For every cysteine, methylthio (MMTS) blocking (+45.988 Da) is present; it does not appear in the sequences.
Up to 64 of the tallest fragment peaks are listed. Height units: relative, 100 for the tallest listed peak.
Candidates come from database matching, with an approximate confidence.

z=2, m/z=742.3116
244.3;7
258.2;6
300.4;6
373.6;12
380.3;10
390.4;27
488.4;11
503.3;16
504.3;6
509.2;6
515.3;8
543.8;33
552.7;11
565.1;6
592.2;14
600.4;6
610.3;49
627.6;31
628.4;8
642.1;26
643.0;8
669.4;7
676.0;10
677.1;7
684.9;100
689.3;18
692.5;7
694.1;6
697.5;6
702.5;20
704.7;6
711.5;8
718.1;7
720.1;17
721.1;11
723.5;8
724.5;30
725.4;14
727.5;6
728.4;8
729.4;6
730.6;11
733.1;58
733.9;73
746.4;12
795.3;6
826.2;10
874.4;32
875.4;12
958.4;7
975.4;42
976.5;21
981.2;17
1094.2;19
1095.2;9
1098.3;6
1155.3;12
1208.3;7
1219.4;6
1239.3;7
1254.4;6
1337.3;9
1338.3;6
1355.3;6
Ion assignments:
y3: 390.4
y4: 503.3
y5: 689.3
y6: 746.4
y6(2+): 373.6
y7: 874.4
y8: 975.4
y8(2+): 488.4
y9(2+): 552.7
y10: 1219.4
y11(2+): 684.9
b3: 380.3
b4: 509.2
b7: 795.3
b8: 981.2
b9: 1094.2
b10: 1208.3
b11: 1337.3
y2-H2O: 258.2
y6-H2O: 728.4
y8-NH3: 958.4
y9-H2O(2+): 543.8
b5-H2O: 592.2
b5 or y10(2+): 610.3
precursor-H2O(2+): 733.1
y4+i: 504.3
y7+i: 875.4
y8+i: 976.5
b9+i: 1095.2
b11+i: 1338.3
Rank 1: DCDETKGWINEK (confidence 99%)
Elemental formula: C61H94N16O23S2
Calculated monoisotopic mass: 1482.6119 Da
Error: -2.2 ppm
Matched intensity: 59%
Bond coverage: 11 of 11
From protein: SH3 domain-containing protein (BEMITA_LOCUS3371, A0A9P0CBB6)
Position in protein: 664-675
Order not shown by the fragments: none

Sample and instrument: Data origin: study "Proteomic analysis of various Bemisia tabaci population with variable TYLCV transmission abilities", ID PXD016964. Organism of origin: Bemisia tabaci. Proteolysis: trypsin. Instrument = LTQ Orbitrap Velos. Expect fragment mass errors of up to 0.5 m/z.